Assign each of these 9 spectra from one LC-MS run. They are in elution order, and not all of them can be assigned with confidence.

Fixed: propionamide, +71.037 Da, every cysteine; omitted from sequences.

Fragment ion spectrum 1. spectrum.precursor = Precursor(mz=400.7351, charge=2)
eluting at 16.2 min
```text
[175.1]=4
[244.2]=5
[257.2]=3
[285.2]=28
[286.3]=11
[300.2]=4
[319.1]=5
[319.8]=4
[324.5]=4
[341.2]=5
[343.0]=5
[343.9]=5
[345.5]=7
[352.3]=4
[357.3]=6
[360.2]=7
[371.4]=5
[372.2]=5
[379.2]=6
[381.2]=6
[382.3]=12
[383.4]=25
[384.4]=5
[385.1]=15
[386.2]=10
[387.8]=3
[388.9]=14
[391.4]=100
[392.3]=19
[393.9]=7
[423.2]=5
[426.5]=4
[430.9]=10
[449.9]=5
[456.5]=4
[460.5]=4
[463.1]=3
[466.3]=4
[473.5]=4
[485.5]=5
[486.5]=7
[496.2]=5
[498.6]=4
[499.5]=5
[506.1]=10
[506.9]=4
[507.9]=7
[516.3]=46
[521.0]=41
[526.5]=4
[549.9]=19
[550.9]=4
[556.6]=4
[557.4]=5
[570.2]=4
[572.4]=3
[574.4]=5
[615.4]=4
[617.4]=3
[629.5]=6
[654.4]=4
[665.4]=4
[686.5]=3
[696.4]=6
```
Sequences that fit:
1. NGLLQQK, 75%
Peak labels: 285.2: b3, 385.1: y3-H2O, 391.4: precursor-H2O++, 516.3: y4, 526.5: b5, 629.5: y5, 654.4: b6, 686.5: y6

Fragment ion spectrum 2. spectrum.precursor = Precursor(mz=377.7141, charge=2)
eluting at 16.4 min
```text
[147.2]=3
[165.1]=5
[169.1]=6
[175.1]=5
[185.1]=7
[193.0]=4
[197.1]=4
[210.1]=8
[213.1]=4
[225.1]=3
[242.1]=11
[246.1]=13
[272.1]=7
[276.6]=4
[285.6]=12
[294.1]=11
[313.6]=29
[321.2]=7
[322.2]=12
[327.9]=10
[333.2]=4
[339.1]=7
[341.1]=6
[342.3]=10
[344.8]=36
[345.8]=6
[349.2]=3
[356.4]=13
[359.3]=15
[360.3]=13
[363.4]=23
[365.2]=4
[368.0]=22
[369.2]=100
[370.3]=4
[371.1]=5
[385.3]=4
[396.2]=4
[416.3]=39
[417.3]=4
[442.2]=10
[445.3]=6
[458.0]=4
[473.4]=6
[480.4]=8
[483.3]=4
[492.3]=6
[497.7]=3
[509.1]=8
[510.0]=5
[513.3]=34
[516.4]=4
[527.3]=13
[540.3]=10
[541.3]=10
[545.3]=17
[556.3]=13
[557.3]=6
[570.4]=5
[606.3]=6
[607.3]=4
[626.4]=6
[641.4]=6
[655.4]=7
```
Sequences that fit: unassigned

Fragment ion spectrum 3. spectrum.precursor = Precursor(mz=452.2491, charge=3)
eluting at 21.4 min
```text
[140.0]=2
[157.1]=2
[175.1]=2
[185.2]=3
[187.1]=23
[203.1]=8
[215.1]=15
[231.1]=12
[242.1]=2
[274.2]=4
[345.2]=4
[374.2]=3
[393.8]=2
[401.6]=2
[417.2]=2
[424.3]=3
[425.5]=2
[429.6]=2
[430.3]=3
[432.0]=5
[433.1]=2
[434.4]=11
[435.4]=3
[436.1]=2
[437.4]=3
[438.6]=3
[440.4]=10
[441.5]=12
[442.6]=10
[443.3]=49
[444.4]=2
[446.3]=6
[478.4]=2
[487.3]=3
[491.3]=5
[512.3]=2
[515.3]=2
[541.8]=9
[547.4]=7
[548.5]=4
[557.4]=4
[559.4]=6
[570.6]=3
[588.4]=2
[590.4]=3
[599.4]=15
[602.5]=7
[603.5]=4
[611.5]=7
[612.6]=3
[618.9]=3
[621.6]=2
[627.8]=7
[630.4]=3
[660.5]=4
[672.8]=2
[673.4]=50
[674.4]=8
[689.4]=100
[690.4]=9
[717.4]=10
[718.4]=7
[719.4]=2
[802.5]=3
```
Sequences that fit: none found

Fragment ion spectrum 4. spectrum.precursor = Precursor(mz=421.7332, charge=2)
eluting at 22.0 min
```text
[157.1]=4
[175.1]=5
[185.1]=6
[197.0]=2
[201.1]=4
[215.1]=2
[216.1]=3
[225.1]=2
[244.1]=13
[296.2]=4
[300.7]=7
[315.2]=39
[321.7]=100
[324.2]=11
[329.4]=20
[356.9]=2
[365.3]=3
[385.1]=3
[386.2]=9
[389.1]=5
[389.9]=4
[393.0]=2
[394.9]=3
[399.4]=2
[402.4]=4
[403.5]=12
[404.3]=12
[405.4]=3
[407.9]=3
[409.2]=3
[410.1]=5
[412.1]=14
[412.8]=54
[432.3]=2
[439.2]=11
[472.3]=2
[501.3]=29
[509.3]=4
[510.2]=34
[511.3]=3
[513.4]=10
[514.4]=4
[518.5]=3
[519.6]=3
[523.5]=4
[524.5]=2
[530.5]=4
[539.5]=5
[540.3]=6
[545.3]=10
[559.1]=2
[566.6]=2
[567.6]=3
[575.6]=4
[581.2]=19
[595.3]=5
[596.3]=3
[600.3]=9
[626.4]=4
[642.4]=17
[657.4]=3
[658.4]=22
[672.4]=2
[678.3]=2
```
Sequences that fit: no peptide assigned

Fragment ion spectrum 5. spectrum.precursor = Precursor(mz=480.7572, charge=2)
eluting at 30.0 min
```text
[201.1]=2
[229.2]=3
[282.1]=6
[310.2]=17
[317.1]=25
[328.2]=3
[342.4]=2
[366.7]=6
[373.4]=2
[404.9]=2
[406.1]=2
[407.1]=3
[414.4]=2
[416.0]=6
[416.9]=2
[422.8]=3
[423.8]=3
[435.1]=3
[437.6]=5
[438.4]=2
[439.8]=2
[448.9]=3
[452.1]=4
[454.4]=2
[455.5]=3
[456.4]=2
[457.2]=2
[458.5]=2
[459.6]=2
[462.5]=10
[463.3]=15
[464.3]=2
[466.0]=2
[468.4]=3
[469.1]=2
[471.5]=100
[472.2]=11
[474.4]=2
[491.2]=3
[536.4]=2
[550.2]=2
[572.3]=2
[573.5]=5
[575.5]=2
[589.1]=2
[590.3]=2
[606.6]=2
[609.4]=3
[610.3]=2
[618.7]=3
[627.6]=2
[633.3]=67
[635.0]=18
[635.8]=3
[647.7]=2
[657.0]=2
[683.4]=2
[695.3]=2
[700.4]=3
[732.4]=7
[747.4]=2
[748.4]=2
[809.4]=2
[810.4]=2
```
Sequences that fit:
1. EVVPELM(ox)K, 70%
Peak labels: 229.2: b2, 310.2: b3-H2O, 317.1: y5++, 328.2: b3, 471.5: precursor-H2O++, 633.3: y5, 732.4: y6

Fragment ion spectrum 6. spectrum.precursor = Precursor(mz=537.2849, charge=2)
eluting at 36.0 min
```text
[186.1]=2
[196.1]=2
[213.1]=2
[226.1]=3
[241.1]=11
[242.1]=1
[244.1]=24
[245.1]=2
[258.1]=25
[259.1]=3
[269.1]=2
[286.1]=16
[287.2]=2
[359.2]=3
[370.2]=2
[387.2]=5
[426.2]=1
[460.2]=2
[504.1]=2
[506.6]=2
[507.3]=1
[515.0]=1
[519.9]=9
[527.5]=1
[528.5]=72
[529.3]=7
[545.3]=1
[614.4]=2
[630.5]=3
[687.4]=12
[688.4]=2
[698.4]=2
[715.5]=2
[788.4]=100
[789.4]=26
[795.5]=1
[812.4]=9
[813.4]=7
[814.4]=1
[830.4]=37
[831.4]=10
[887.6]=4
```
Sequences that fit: no confident match

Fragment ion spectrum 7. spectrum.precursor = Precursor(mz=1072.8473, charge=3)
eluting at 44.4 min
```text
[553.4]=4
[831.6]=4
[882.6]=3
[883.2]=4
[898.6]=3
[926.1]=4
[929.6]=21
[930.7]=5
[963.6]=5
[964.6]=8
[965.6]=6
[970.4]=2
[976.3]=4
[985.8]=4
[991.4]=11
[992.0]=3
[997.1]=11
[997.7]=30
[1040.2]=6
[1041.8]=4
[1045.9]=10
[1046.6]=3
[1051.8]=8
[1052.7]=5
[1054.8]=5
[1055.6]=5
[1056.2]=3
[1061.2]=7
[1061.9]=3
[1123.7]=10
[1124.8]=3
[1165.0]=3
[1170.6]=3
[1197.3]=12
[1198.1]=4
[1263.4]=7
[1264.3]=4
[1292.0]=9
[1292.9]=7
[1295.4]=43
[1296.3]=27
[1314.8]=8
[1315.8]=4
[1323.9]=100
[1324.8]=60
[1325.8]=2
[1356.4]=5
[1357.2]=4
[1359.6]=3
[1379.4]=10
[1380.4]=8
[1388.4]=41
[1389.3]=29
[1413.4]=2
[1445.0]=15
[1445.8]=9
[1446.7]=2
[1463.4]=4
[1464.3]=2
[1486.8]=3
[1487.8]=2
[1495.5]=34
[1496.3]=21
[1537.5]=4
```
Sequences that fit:
1. VQTLEGPVM(ox)TSEAPVSFEKESSGATAATM(ox)TK, 90%
Peak labels: 553.4: b5-H2O, 929.6: y18++, 991.4: y29-H2O+++, 997.1: y29+++, 1123.7: y22++, 1170.6: y12, 1197.3: y23++, 1295.4: y25++, 1323.9: y26++, 1359.6: b13, 1379.4: y27-H2O++, 1388.4: y27++, 1445.0: y28++, 1495.5: y29++

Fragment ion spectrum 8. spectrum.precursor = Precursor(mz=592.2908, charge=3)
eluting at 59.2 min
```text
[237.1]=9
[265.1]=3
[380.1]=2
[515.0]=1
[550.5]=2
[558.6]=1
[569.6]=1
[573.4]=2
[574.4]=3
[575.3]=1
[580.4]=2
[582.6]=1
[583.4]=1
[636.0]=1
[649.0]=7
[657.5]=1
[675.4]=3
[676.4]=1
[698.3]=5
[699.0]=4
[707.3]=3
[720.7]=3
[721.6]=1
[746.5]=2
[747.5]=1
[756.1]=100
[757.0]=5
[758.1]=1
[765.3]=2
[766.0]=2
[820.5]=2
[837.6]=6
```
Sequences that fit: unknown

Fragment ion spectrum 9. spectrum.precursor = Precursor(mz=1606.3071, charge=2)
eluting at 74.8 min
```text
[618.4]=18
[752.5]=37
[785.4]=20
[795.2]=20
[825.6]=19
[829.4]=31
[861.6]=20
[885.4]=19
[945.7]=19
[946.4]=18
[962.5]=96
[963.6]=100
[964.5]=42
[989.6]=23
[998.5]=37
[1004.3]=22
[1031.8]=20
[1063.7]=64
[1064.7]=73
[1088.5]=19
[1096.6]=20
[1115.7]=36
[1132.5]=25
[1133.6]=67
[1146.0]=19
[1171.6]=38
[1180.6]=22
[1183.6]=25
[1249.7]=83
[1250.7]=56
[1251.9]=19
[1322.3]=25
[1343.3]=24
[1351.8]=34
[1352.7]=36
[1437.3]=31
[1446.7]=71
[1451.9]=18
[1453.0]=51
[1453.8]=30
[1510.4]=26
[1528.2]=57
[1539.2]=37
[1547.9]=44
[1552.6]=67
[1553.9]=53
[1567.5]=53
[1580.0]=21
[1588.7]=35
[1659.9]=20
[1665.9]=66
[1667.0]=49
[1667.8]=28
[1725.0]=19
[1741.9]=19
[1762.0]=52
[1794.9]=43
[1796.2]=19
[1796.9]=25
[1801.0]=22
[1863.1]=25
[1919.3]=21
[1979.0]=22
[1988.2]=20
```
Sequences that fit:
1. GTYPDTTEVSVGPIELTTTWTPYTVNLAGK, 90%
Peak labels: 946.4: b9-H2O, 962.5: y9, 1031.8: y19++, 1063.7: y10, 1132.5: b11-H2O, 1249.7: y11, 1250.7: y11 isotope, 1451.9: y13, 1552.6: y14, 1659.9: b16, 1665.9: y15, 1667.0: y15 isotope, 1794.9: y16

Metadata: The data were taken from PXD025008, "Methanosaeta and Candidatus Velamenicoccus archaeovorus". Experimental condition: run type: fraction series; organism: Methanosaeta and Candidatus Velamenicoccus archaeovorus (enrichment culture); material: cells; medium: methanogenic medium with limonene as carbon source; fraction: gel slice 10. Digestion: trypsin. The peptide ions were fragmented by CID; the mass spectrometer was LTQ Orbitrap Velos. MS2 resolution: low (0.5 m/z tolerance).